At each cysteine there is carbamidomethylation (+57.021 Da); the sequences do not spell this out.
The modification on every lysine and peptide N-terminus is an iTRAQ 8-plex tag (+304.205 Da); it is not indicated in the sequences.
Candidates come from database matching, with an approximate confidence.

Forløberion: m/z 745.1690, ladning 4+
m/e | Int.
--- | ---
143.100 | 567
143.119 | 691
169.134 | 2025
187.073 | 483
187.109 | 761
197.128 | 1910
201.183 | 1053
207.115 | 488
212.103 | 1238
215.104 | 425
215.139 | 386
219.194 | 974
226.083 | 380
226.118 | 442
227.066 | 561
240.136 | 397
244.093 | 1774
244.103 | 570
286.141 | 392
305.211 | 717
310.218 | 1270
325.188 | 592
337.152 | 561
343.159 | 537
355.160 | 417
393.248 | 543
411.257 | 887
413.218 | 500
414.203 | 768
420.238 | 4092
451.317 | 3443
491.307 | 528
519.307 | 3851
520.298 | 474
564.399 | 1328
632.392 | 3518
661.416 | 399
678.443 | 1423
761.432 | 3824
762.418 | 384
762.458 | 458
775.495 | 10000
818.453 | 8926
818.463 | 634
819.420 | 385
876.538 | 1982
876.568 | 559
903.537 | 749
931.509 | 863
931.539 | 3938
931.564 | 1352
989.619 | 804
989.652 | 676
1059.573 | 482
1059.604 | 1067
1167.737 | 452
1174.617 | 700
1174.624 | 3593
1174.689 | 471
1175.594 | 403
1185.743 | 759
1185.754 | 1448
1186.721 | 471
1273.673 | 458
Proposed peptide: DVLEGIQDVEGVSFPVLTPNLK
Confidence: confident, 99%
Mods: only the fixed ones; Elemental formula: C121[13C]14H221N31[15N]2O41; Error: -5.5 ppm; Backbone bonds with an ion: 16 of 21; Measured neutral mass: 2976.647 Da; Stretches of unproven order: E10-F14, P15-V16
Assigned peaks: internal PV-CO (169.134), internal VS (187.109), internal PV (197.128), internal PN (212.103), internal DV (215.104), internal LT (215.139), internal QD (244.093), internal VEG (286.141), intact tag (305.211), internal PNL (325.188), internal QDV (343.159), internal PVLT (411.257), b1 (420.238), y1 (451.317), a2 (491.307), b2 (519.307), y2 (564.399), b3 (632.392), y3-NH3 (661.416), y3 (678.443), b4 (761.432), y4 (775.495), b5 (818.453), y5 (876.538), a6 (903.537), b6 (931.539), y6 (989.619), b7 (1059.604), y8-H2O (1167.737), b8 (1174.624), y8 (1185.754), b9 (1273.673)

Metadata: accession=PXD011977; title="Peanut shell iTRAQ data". The analysed material came from Arachis hypogaea. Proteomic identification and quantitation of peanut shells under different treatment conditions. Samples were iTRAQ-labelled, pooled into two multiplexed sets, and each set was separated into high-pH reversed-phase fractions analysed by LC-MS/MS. The sample: run type: fraction series; material: shell; extract: high-pH reversed-phase peptide fraction; itraq channels: mixed treatment conditions. enzyme=trypsin. The peptides were measured on TripleTOF 5600.